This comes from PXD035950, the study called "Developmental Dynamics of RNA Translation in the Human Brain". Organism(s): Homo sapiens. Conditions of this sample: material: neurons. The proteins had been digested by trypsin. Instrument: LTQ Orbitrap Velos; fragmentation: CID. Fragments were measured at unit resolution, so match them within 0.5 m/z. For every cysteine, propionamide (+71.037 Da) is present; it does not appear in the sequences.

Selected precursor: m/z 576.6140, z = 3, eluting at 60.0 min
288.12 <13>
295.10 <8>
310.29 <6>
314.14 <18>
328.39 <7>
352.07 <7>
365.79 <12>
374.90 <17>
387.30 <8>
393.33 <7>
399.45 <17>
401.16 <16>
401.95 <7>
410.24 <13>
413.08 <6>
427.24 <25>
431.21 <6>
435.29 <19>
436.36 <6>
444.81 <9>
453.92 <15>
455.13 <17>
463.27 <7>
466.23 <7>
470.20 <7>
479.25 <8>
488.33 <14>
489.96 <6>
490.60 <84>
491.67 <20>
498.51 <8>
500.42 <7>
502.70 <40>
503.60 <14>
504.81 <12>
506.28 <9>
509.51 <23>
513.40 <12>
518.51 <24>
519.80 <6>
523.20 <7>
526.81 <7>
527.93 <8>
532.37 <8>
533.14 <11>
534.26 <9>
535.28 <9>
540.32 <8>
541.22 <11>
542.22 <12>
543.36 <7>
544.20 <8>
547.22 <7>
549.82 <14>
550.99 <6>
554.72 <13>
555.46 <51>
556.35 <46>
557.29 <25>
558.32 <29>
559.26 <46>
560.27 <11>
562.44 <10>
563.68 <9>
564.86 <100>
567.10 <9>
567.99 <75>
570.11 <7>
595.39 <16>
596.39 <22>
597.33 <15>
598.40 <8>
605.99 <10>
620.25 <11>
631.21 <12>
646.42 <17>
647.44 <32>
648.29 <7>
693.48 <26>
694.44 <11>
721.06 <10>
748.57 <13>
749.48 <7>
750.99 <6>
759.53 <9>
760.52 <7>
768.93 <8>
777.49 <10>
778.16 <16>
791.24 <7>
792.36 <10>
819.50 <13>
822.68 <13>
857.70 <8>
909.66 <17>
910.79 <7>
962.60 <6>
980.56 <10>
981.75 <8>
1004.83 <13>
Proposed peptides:
* KM[+15.9949]GSNLTASEEEFLR | near certain
Mods: oxidation on M2 | Calculated monoisotopic mass: 1726.8196 Da | Intensity explained: 24% | Taxon: Homo sapiens | Measured neutral mass: 1726.820 Da | Stretches of unproven order: K1-T7
Fragment ions: 288.12: y2+, 374.90: b7++, 410.24: b8++, 435.29: y3+, 436.36: y3+ M+1, 453.92: b9++, 490.60: y8++, 518.51: b10++, 647.44: b6+ or b12++, 693.48: y5+, 694.44: y5+ M+1, 721.06: b13++, 748.57: b7+, 749.48: b7+ M+1, 777.49: b14++, 819.50: b8+, 822.68: y6+, 909.66: y7+, 910.79: y7+ M+1, 980.56: y8+, 981.75: y8+ M+1